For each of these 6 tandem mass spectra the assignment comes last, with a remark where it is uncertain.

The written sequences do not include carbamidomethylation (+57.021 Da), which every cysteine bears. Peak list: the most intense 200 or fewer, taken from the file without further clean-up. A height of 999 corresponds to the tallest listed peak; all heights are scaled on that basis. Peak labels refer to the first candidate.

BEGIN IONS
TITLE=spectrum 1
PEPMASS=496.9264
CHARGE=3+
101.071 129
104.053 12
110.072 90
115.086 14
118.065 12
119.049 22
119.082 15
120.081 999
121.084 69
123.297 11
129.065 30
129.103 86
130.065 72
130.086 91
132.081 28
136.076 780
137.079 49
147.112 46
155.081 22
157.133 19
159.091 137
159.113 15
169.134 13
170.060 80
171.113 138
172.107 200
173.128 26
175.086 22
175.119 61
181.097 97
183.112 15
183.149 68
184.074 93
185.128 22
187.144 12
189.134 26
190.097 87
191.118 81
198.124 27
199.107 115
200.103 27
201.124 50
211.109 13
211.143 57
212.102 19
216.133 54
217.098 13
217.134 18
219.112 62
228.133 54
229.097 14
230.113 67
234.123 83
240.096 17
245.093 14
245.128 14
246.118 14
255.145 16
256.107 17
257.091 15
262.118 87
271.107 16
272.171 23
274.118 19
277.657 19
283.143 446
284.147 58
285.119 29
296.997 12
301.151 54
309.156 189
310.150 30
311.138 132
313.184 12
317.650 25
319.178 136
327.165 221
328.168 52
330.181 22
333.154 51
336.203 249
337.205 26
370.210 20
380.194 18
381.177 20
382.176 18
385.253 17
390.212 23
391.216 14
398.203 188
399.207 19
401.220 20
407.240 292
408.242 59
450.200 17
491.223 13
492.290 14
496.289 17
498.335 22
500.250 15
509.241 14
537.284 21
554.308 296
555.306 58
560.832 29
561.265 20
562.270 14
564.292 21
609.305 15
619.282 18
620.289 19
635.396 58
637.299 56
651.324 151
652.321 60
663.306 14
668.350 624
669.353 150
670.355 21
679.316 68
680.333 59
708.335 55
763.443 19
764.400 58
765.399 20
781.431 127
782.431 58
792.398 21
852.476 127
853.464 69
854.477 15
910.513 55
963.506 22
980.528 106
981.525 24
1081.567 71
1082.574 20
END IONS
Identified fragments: 101.071 -> Q immonium, 120.081 -> F immonium, 121.084 -> F immonium iso1, 136.076 -> Y immonium, 137.079 -> Y immonium iso1, 157.133 -> int AL-CO, 171.113 -> int PT-CO, 172.107 -> y1-NH3, 181.097 -> int PT-H2O, 185.128 -> int AL, 189.134 -> y1, 191.118 -> int FA-CO, 199.107 -> int PT, 200.103 -> int QA, 212.102 -> int TQ-H2O, 217.134 -> int FP-CO, 219.112 -> int FA, 228.133 -> int LN, 230.113 -> int TQ, 234.123 -> int NF-CO, 245.128 -> int FP, 262.118 -> int NF, 277.657 -> y4(2+), 283.143 -> a2, 284.147 -> a2 iso1, 301.151 -> int TQA, 309.156 -> int PTQ-H2O, 311.138 -> b2, 313.184 -> int QAL, 319.178 -> y2-NH3, 327.165 -> int PTQ, 328.168 -> int PTQ iso1, 333.154 -> int NFA, 336.203 -> y2, 337.205 -> y2 iso1, 380.194 -> a3, 390.212 -> y3-NH3, 398.203 -> int PTQA, 399.207 -> int PTQA iso1, 407.240 -> y3, 408.242 -> y3 iso1, 491.223 -> b4-H2O, 509.241 -> b4, 537.284 -> y4-NH3, 554.308 -> y4, 555.306 -> y4 iso1, 609.305 -> a5, 619.282 -> b5-H2O, 637.299 -> b5, 651.324 -> y5-NH3, 668.350 -> y5, 669.353 -> y5 iso1, 670.355 -> y5 iso2, 708.335 -> b6, 764.400 -> y6-NH3, 765.399 -> y6-NH3 iso1, 781.431 -> y6, 782.431 -> y6 iso1, 852.476 -> y7, 963.506 -> y8-NH3, 980.528 -> y8, 981.525 -> y8 iso1, 1081.567 -> y9, 1082.574 -> y9 iso1
Plausible peptides:
#1 YFPTQALNFAFR(+14.02), probable
Monoisotopic mass: 1487.7561 Da
Backbone bonds with an ion: 10 of 11
Observed mass: 1487.757 Da
Stretches of unproven order: Y1-F2

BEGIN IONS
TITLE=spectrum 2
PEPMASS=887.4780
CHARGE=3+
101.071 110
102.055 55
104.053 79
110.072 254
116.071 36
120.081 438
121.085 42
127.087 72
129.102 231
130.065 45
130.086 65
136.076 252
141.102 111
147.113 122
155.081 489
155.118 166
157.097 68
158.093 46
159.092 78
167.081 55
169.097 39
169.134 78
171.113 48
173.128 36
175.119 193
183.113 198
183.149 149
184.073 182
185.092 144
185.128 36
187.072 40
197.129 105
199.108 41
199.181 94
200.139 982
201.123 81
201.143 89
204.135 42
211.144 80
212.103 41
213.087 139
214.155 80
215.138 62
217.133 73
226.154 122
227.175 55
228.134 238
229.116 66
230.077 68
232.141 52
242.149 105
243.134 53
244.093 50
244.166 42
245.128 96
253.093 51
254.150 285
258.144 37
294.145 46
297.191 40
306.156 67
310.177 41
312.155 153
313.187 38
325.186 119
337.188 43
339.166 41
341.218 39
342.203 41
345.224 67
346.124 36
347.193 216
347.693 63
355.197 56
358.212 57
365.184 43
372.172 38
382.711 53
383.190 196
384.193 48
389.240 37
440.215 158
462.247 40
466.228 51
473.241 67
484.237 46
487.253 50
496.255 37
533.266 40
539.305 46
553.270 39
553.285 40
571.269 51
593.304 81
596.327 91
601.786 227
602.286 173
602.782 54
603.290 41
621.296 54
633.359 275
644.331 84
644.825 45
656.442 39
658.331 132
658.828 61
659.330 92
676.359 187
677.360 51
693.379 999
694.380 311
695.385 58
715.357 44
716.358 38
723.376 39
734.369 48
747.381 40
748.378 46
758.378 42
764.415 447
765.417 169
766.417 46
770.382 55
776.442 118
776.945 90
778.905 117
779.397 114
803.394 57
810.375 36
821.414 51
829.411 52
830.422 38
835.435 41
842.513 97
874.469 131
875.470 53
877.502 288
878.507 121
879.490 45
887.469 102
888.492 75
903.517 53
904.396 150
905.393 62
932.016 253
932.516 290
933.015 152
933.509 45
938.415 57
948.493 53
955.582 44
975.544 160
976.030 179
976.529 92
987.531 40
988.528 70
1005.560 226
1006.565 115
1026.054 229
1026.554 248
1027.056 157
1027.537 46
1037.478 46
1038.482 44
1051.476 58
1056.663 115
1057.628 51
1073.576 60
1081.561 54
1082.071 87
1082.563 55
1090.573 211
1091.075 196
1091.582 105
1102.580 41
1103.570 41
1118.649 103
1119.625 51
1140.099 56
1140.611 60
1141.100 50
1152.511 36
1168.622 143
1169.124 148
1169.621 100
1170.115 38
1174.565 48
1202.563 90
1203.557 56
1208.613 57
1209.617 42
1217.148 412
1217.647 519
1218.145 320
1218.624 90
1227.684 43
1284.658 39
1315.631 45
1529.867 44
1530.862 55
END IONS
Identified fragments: 101.071 -> Q immonium, 102.055 -> E immonium, 110.072 -> H immonium, 127.087 -> int PG-CO, 129.102 -> int GV-CO, 141.102 -> int AP-CO, 155.081 -> int PG, 157.097 -> int GV, 158.093 -> y1-NH3, 167.081 -> int SP-H2O, 169.097 -> int AP, 169.134 -> int PV-CO, 171.113 -> int LG, 175.119 -> y1, 183.149 -> int IP-CO, 185.092 -> int SP, 185.128 -> int AL, 197.129 -> int PV, 199.181 -> int LL-CO, 200.139 -> a2, 201.123 -> int VE-CO, 201.143 -> a2 iso1, 211.144 -> int IP, 212.103 -> int PGG, 214.155 -> int LQ-CO, 227.175 -> int LL, 228.134 -> b2, 229.116 -> int VE, 232.141 -> y2, 242.149 -> int LQ, 254.150 -> int PGV, 297.191 -> a3, 313.187 -> int QLA, 325.186 -> b3, 341.218 -> int LNL, 345.224 -> y3, 347.193 -> y7(2+), 347.693 -> y7(2+) iso1, 365.184 -> b4-NH3, 382.711 -> y8(2+), 383.190 -> int PGVE, 384.193 -> int PGVE iso1, 462.247 -> int PGGHL, 484.237 -> int PGVET, 539.305 -> y5, 571.269 -> int PGVETS, 596.327 -> y6, 676.359 -> y7-NH3, 677.360 -> y7-NH3 iso1, 693.379 -> y7, 694.380 -> y7 iso1, 695.385 -> y7 iso2, 764.415 -> y8, 765.417 -> y8 iso1, 766.417 -> y8 iso2, 877.502 -> y9, 878.507 -> y9 iso1, 932.016 -> y18(2+), 932.516 -> y18(2+) iso1, 933.015 -> y18(2+) iso2, 933.509 -> y18(2+) iso3, 988.528 -> y10-NH3, 1005.560 -> y10, 1006.565 -> y10 iso1, 1026.054 -> y20(2+), 1026.554 -> y20(2+) iso1, 1027.056 -> y20(2+) iso2, 1081.561 -> y21-H2O(2+), 1082.071 -> y21-NH3(2+), 1090.573 -> y21(2+), 1091.075 -> y21(2+) iso1, 1091.582 -> y21(2+) iso2, 1118.649 -> y11, 1140.099 -> y22(2+), 1168.622 -> y23(2+), 1169.124 -> y23(2+) iso1, 1169.621 -> y23(2+) iso2, 1170.115 -> y23(2+) iso3, 1174.565 -> a12, 1202.563 -> b12, 1203.557 -> b12 iso1, 1217.148 -> y24(2+), 1217.647 -> y24(2+) iso1, 1218.145 -> y24(2+) iso2
Plausible peptides:
#1 NIPGVETSPVDALNLLQLAPGGHLGR, carrying a sodium ion in place of a proton (+21.982 Da) at an undetermined site, probable
Observed mass: 2659.412 Da

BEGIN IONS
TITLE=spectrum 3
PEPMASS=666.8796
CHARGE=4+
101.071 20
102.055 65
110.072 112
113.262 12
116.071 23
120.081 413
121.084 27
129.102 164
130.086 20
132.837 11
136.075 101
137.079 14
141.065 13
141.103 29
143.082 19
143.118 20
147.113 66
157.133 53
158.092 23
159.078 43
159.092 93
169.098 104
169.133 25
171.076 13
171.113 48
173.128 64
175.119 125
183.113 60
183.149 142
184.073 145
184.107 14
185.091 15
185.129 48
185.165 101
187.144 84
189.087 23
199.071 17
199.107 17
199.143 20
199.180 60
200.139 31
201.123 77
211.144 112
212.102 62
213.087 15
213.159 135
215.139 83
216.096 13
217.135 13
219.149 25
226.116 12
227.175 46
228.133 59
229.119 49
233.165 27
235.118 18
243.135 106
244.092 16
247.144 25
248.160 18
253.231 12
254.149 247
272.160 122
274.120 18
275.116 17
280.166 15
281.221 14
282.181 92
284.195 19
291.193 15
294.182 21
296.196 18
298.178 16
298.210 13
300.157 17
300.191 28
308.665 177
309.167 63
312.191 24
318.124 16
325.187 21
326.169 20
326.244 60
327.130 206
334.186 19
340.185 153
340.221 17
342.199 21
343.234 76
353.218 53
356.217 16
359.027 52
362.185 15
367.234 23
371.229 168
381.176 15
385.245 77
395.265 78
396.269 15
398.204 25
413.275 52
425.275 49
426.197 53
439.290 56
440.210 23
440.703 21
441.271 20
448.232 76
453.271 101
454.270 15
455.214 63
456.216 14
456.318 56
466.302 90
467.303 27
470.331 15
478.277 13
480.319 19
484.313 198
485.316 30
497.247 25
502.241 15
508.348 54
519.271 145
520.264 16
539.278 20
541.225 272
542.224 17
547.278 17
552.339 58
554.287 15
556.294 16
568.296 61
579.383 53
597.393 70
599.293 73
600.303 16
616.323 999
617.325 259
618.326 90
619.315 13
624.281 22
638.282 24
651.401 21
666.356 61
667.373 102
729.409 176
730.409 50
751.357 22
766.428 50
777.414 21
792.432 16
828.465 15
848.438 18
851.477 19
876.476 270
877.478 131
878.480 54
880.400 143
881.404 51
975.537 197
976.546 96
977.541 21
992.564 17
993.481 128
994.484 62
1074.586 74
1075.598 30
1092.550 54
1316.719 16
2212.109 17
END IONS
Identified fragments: 102.055 -> E immonium, 120.081 -> F immonium, 121.084 -> F immonium iso1, 141.065 -> b2-H2O, 141.103 -> int PA-CO, 157.133 -> int AL-CO, 158.092 -> y1-NH3, 159.078 -> b2, 169.098 -> int PA, 173.128 -> int SL-CO, 175.119 -> y1, 183.113 -> int SL-H2O, 183.149 -> int IP-CO, 184.107 -> int PN-CO, 185.091 -> int DP-CO, 185.129 -> int AL, 185.165 -> int LV-CO, 199.143 -> int VV, 199.180 -> int LI-CO, 201.123 -> int SL, 211.144 -> int IP, 212.102 -> int PN, 213.087 -> int DP, 213.159 -> int LV, 215.139 -> int IE-CO, 219.149 -> int VF-CO, 227.175 -> int LI, 243.135 -> int IE, 247.144 -> int VF, 254.149 -> b3-H2O, 272.160 -> b3, 274.120 -> int LC, 282.181 -> int LPA, 300.191 -> int SLV, 308.665 -> y5(2+), 309.167 -> y5(2+) iso1, 318.124 -> y2-NH3, 325.187 -> int IPN, 326.169 -> int DPI, 326.244 -> int LVL, 327.130 -> int PND, 340.185 -> int PIE, 343.234 -> a4, 353.218 -> b4-H2O, 356.217 -> int IEL, 371.229 -> b4, 395.265 -> int LPAL, 396.269 -> int LPAL iso1, 413.275 -> int SLVL, 426.197 -> int PNDV, 441.271 -> int ELVV, 448.232 -> y3, 453.271 -> int PIEL, 454.270 -> int PIEL iso1, 455.214 -> int DPIE, 456.216 -> int DPIE iso1, 456.318 -> a5, 466.302 -> b5-H2O, 467.303 -> b5-H2O iso1, 484.313 -> b5, 485.316 -> b5 iso1, 502.241 -> y4-NH3, 519.271 -> y4, 541.225 -> int PNDVD, 542.224 -> int PNDVD iso1, 552.339 -> int PIELV, 579.383 -> b6-H2O, 597.393 -> b6, 599.293 -> y5-NH3, 616.323 -> y5, 617.325 -> y5 iso1, 618.326 -> y5 iso2, 638.282 -> int PNDVDP, 729.409 -> y6, 730.409 -> y6 iso1, 876.476 -> y7, 877.478 -> y7 iso1, 878.480 -> y7 iso2, 975.537 -> y8, 976.546 -> y8 iso1, 977.541 -> y8 iso2
Plausible peptides:
#1 ASLVLIPNDVDPIELVVFLPALCR isolated at M+1, probable
Monoisotopic mass: 2662.4768 Da
Backbone bonds with an ion: 12 of 23
Observed mass: 2663.489 Da (M+1 peak)
Stretches of unproven order: A1-S2, P7-V16, L22-C23

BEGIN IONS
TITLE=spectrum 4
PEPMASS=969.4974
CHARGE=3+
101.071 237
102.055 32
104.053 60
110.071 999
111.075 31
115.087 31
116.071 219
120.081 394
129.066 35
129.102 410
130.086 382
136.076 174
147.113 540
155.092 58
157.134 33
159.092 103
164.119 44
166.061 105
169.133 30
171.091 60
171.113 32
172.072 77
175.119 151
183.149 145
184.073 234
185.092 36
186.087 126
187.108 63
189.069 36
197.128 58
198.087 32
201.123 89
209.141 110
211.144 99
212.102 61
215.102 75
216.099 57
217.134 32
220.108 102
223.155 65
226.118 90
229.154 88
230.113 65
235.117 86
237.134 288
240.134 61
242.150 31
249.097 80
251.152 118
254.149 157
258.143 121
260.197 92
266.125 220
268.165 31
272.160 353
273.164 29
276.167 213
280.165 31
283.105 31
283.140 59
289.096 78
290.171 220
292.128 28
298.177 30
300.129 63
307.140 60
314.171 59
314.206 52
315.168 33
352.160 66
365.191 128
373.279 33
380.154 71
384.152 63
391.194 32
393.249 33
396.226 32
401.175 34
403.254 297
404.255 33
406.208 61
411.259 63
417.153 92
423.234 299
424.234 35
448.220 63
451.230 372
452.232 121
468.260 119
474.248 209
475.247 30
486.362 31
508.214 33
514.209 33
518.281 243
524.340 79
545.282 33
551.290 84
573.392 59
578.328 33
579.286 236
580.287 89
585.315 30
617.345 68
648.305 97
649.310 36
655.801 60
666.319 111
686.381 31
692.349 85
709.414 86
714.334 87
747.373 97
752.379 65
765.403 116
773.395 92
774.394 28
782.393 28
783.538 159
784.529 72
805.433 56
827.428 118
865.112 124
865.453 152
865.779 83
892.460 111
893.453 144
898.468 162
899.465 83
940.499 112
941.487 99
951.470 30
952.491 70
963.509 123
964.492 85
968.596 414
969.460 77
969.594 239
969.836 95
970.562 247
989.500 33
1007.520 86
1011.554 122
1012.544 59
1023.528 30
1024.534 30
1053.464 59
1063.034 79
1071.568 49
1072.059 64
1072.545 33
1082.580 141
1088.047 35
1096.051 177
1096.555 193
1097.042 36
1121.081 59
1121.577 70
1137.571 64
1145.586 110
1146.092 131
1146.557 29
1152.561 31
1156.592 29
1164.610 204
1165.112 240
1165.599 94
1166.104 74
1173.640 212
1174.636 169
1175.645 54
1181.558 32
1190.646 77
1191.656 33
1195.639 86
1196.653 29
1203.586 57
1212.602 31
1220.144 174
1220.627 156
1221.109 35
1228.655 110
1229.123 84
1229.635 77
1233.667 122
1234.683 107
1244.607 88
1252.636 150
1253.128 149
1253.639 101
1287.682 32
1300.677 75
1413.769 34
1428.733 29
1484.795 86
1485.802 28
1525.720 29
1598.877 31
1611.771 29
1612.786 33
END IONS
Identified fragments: 101.071 -> Q immonium, 102.055 -> E immonium, 110.071 -> H immonium, 111.075 -> H immonium iso1, 129.102 -> y1-H2O, 130.086 -> y1-NH3, 147.113 -> y1, 187.108 -> a2, 198.087 -> int QS-H2O, 209.141 -> int VH-CO, 215.102 -> b2, 216.099 -> int QS, 226.118 -> b4(2+), 237.134 -> int VH, 242.150 -> int QL, 266.125 -> int HQ, 272.160 -> y2-H2O, 273.164 -> y2-H2O iso1, 289.096 -> int QC, 290.171 -> y2, 314.171 -> b3, 315.168 -> int QSV, 352.160 -> int DVH, 365.191 -> int VHQ, 401.175 -> int RDE, 403.254 -> y3, 404.255 -> y3 iso1, 417.153 -> int QCQ, 423.234 -> y7(2+), 451.230 -> b4, 452.232 -> b4 iso1, 518.281 -> y4, 551.290 -> a5, 579.286 -> b5, 580.287 -> b5 iso1, 617.345 -> y5, 648.305 -> b6-H2O, 649.310 -> b6-H2O iso1, 666.319 -> b6, 747.373 -> b13(2+), 865.112 -> y22(3+), 865.453 -> a8, 893.453 -> b8, 963.509 -> precursor-H2O(3+), 1007.520 -> y17(2+), 1053.464 -> b9, 1071.568 -> y18(2+), 1096.051 -> b19(2+), 1096.555 -> b19(2+) iso1, 1145.586 -> b20(2+), 1146.092 -> b20(2+) iso1, 1164.610 -> y20(2+), 1165.112 -> y20(2+) iso1, 1220.144 -> y21-NH3(2+), 1228.655 -> y21(2+), 1252.636 -> b22(2+), 1253.128 -> b22(2+) iso1, 1253.639 -> b22(2+) iso2, 1300.677 -> b23-NH3(2+)
Plausible peptides:
#1 VDVHQSVQCQQLALALRDEVVDLE(+14.02)K, probable
Monoisotopic mass: 2905.4968 Da
Backbone bonds with an ion: 16 of 24
Observed mass: 2905.470 Da
Stretches of unproven order: V1-D2, Q10-A13, L14-D18

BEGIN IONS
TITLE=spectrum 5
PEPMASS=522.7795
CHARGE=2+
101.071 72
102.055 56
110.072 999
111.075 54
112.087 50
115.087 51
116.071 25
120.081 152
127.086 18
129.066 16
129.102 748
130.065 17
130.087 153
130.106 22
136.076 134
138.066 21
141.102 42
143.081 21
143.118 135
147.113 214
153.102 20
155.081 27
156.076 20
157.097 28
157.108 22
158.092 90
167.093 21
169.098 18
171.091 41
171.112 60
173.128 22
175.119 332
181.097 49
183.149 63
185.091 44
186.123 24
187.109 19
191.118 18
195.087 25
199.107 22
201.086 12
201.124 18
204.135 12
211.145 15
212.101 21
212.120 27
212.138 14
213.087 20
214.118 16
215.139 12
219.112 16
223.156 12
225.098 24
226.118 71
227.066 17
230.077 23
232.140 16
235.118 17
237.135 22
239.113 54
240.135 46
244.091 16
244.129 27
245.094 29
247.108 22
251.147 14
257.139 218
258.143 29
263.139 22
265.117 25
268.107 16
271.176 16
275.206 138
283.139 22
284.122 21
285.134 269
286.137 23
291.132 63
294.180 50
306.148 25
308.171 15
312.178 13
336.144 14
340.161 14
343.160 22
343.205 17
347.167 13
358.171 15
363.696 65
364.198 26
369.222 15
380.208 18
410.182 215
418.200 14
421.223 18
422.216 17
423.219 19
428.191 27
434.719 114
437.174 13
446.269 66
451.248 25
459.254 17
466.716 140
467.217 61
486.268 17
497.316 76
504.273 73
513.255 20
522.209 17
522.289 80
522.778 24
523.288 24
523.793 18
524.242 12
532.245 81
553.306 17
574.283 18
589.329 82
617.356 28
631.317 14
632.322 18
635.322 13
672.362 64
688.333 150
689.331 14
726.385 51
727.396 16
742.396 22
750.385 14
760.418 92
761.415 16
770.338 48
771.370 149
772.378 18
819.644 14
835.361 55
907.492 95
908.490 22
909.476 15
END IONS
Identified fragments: 110.072 -> H immonium, 111.075 -> H immonium iso1, 120.081 -> F immonium, 129.102 -> y1-H2O, 130.087 -> y1-NH3, 130.106 -> y1-H2O iso1, 147.113 -> y1, 230.077 -> int GGD, 244.129 -> y5-NH3(2+), 257.139 -> a2, 258.143 -> a2 iso1, 275.206 -> y2, 285.134 -> b2, 286.137 -> b2 iso1, 343.160 -> int LGGD, 358.171 -> int GGDK, 410.182 -> b3-H2O, 428.191 -> b3, 486.268 -> y5-H2O, 504.273 -> y5, 522.778 -> precursor(2+), 617.356 -> y6, 742.396 -> y7-H2O, 760.418 -> y7, 761.415 -> y7 iso1, 770.338 -> b7, 907.492 -> y8, 908.490 -> y8 iso1
Plausible peptides:
#1 HFE(+14.02)LGGDKK, probable
Monoisotopic mass: 1043.5400 Da
Backbone bonds with an ion: 6 of 8
Observed mass: 1043.544 Da
Stretches of unproven order: G5-D7

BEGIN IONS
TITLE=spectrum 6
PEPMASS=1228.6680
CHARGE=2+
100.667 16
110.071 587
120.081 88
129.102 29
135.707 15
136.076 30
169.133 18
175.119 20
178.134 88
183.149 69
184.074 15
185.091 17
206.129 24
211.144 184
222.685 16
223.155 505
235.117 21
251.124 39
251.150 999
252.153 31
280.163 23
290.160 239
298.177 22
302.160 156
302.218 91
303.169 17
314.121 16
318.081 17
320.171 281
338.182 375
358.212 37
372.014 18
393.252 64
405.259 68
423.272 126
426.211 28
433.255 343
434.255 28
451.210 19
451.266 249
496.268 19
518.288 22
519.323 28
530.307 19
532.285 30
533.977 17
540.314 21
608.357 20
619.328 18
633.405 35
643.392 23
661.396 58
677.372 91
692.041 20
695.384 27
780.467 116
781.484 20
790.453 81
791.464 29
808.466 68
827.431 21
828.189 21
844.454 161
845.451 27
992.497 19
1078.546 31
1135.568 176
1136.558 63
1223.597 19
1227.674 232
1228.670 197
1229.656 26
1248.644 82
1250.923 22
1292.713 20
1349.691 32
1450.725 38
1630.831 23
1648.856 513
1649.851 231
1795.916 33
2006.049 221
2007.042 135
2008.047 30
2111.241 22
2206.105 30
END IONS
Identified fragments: 110.071 -> H immonium, 120.081 -> F immonium, 175.119 -> y1, 183.149 -> int LP-CO, 211.144 -> int LP, 223.155 -> a2, 251.150 -> b2, 252.153 -> b2 iso1, 280.163 -> int SLP-H2O, 298.177 -> int SLP, 320.171 -> b3-H2O, 338.182 -> b3, 358.212 -> int PLF, 423.272 -> a4, 433.255 -> b4-H2O, 434.255 -> b4-H2O iso1, 451.266 -> b4, 518.288 -> y4, 530.307 -> b5-H2O, 619.328 -> y5, 633.405 -> a6, 643.392 -> b6-H2O, 661.396 -> b6, 780.467 -> a7, 790.453 -> b7-H2O, 808.466 -> b7, 827.431 -> y7-NH3, 844.454 -> y7, 845.451 -> y7 iso1, 1078.546 -> y9, 1135.568 -> y10, 1248.644 -> y11, 1349.691 -> y12, 1450.725 -> y13, 1630.831 -> y15-H2O, 1648.856 -> y15, 1649.851 -> y15 iso1, 1795.916 -> y16, 2006.049 -> y18, 2007.042 -> y18 iso1, 2008.047 -> y18 iso2
Plausible peptides:
#1 HLSLPLFPTTTIGSFPQTSE(+14.02)IR, favoured
#2 HLSLPLFPTTTIGSFPQTSEIR(+14.02), outside chance
The peaks do not settle the modification site.
Observed mass: 2455.321 Da

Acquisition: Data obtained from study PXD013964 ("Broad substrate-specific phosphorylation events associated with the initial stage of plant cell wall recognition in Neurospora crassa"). Species of origin: Neurospora crassa. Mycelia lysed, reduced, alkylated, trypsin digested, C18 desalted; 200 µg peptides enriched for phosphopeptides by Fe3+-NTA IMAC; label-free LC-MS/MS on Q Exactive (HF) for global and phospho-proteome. Sample details: strain: FGSC 2489; genotype: wild type; medium: Vogel's salts, pre-grown on 2% sucrose; treatment: glucomannodextrins; dose: 2 mM; time: 2 minute. Digest: trypsin.